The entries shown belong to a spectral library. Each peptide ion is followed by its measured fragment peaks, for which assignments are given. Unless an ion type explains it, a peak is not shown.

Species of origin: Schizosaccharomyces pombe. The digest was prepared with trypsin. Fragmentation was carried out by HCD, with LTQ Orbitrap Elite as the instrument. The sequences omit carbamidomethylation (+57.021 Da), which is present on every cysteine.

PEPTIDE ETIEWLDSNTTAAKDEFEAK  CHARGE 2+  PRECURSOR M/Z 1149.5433
{147.112, 67} [y1] | {213.088, 43} [b2-H2O]
{218.150, 258} [y2] | {231.098, 73} [b2]
{243.134, 51} [int(IE)] | {326.171, 142} [b3-H2O]
{344.182, 79} [b3] | {347.193, 130} [y3]
{429.213, 54} [int(IEW)] | {445.227, 43} [a4]
{455.214, 97} [b4-H2O] | {473.223, 310} [b4]
{494.261, 119} [y4] | {623.304, 154} [y5]
{631.308, 104} [a5] | {641.292, 172} [b5-H2O]
{659.304, 248} [b5] | {720.320, 41} [y6-H2O]
{738.330, 142} [y6] | {754.376, 118} [b6-H2O]
{772.387, 142} [b6] | {820.397, 67} [y15 2+]
{866.423, 146} [y7] | {887.415, 165} [b7]
{913.434, 378} [y16 2+] | {937.461, 187} [y8]
{977.952, 249} [y17 2+] | {1008.494, 144} [y9]
{1034.495, 150} [y18 2+] | {1076.512, 56} [y19-NH3 2+]
{1109.542, 142} [y10] | {1140.539, 1000} [parent-H2O 2+]
{1210.589, 138} [y11] | {1324.641, 159} [y12]
{1411.668, 344} [y13] | {1508.699, 46} [y14-H2O]
{1509.673, 60} [y14-NH3] | {1526.695, 564} [y14]
{1639.781, 336} [y15] | {1675.778, 76} [b15]
{1825.868, 154} [y16] | {1951.874, 55} [b17]
Confidence: 0.99

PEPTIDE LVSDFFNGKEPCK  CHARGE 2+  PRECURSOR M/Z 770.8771
{120.081, 73} [immonium F] | {129.102, 73} [y1-H2O]
{130.087, 36} [y1-NH3] | {147.113, 99} [y1]
{185.165, 769} [a2] | {213.160, 446} [b2]
{258.092, 63} [int(PC)] | {300.192, 81} [b3]
{307.145, 59} [y2] | {350.134, 84} [int(SDF)]
{404.196, 606} [y3] | {415.218, 155} [b4]
{497.205, 39} [int(SDFF)] | {515.225, 73} [y4-H2O]
{533.242, 99} [y4] | {562.287, 99} [b5]
{563.771, 170} [y9 2+] | {621.282, 89} [y10 2+]
{655.796, 48} [y11-H2O 2+] | {661.327, 42} [y5]
{664.800, 1000} [y11 2+] | {681.360, 41} [a6]
{709.359, 65} [b6] | {714.336, 243} [y12 2+]
{718.358, 224} [y6] | {761.872, 159} [parent-H2O 2+]
{762.367, 205} [parent-NH3 2+] | {815.364, 36} [y7-NH3]
{823.398, 41} [b7] | {832.396, 280} [y7]
{962.449, 39} [y8-NH3] | {979.467, 422} [y8]
{1008.505, 35} [b9] | {1120.534, 41} [b10-NH3]
{1126.535, 197} [y9] | {1137.555, 334} [b10]
{1241.558, 145} [y10] | {1311.556, 68} [y11-NH3]
{1328.590, 772} [y11]
Confidence: 0.99